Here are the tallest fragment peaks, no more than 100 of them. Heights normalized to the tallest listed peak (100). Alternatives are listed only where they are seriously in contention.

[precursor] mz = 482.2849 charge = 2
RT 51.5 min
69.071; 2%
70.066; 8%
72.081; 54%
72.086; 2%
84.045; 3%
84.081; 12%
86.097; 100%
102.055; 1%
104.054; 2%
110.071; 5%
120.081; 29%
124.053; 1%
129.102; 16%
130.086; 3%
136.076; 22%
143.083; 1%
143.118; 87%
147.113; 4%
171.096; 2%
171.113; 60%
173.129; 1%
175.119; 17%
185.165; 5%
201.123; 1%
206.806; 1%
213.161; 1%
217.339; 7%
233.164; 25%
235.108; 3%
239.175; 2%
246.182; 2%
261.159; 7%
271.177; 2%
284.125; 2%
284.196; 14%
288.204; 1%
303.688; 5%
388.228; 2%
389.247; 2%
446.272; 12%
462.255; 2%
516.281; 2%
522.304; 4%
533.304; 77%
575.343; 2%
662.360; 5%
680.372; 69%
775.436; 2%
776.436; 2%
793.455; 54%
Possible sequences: {"AVLFSGTIR": "99%"}
Modified residues: none | Chemical formula: C44H74N12O12 | Monoisotopic mass: 962.5549 Da | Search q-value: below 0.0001 | Protein match: ABC transporter ATP-binding protein (IGS65_003585, A0AAX1K4C0) | Location: 435-443 | Organism: Streptococcus mutans | Neutral mass: 962.555 Da | Order taken from the database: A1-V2
Peak labels:
* 72.081 = imm(V)
* 86.097 = imm(L/I)
* 120.081 = imm(F)
* 143.118 = a2
* 171.113 = b2
* 175.119 = y1
* 185.165 = internal VL-CO
* 213.161 = internal VL
* 233.164 = internal LF-CO
* 235.108 = internal FS
* 261.159 = internal LF
* 271.177 = y2-NH3
* 284.196 = b3
* 288.204 = y2
* 388.228 = y7-H2O++
* 389.247 = y3
* 446.272 = y4
* 516.281 = y5-NH3
* 533.304 = y5
* 662.360 = y6-H2O
* 680.372 = y6
* 776.436 = y7-NH3
* 793.455 = y7

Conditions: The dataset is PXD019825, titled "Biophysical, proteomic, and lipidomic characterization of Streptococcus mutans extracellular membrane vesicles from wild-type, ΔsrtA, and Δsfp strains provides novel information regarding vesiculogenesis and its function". The sample material stems from Streptococcus mutans serotype C. Sample conditions: material: cytoplasmic membrane; medium: Terleckyj defined medium; genotype: wild type. Proteolysis: trypsin. Data were collected on Q Exactive HF.